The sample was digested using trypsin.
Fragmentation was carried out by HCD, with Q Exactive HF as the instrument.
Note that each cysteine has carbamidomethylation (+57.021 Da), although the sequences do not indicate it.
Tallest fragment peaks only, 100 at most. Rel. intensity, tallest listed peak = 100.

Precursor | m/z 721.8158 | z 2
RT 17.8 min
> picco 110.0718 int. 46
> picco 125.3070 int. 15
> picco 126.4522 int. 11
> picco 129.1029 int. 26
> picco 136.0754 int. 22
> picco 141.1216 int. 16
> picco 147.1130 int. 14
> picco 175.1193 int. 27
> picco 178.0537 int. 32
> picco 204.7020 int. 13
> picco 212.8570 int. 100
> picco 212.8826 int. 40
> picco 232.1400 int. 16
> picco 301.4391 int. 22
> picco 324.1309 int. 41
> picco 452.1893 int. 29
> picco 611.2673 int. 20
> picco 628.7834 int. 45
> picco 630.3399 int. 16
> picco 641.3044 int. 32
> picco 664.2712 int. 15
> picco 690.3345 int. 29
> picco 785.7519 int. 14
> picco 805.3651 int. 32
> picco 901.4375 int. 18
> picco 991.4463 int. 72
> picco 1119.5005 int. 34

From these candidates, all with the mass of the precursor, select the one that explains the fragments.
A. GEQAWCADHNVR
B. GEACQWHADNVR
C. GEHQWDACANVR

C
Matched b and y ions stand at 2 for A, 2 for B and 8 for C.

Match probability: 99%
Identified fragments: 110.0718 (H immonium); 175.1193 (y1); 324.1309 (b3); 452.1893 (b4); 628.7834 (y10^2); 690.3345 (y6); 805.3651 (y7); 991.4463 (y8); 1119.5005 (y9)